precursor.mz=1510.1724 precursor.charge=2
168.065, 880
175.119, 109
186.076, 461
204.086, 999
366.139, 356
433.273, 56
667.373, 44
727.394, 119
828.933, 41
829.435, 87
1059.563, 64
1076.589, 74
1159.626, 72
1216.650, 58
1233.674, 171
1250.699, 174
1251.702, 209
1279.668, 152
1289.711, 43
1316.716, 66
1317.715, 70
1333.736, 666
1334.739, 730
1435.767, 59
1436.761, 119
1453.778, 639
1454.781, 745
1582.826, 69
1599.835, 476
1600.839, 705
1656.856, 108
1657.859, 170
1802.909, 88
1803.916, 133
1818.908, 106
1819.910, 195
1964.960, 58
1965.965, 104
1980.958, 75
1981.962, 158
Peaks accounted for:
  175.12 y1 +R
  433.27 b1 +[+304.2071]-Q
  1076.59 b7
  1059.56 b7-NH3
  168.07 HexNAc-2H2O
  186.08 HexNAc-H2O
  204.09 HexNAc
  366.14 HexHexNAc
  727.39 Y1^2+
  828.93 Y2^2+
  1250.70 Y0
  1453.78 Y1
  1599.84 Y1+Fuc
  1656.86 Y2
  1802.91 Y2+Fuc
  1818.91 Y3
  1980.96 Y4
  1251.70 Y0 iso1
  1454.78 Y1 iso1
  1600.84 Y1+Fuc iso1
  1657.86 Y2 iso1
  1803.92 Y2+Fuc iso1
  1819.91 Y3 iso1
  1981.96 Y4 iso1
Sequence: [+304.2071]-QN[+1768.6395]LTVTDR [0.90]
PTMs: a TMTpro tag on the N-terminus and an N-glycan of composition HexNAc4Hex5Fuc1 on N2
Molecular formula: C114[13C]7H204N18[15N]2O67
Theoretical neutral mass: 3018.3346 Da
Error: -1.4 ppm
Share of listed intensity explained: 74%
Backbone bonds with an ion: 2 of 7
Protein match: Collagen alpha-3(VI) chain (COL6A3, P12111)
Residues: 3036-3043
Stretches of unproven order: N2-D7

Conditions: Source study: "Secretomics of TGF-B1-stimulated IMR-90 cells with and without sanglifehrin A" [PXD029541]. Sample organism: Homo sapiens. The sample: strain: IMR-90; material: lung fibroblast culture supernatant (secretome); method: TMT multiplexed, Orbitrap Fusion Lumos; extract: tryptic peptides. Enzyme used for proteolysis: trypsin.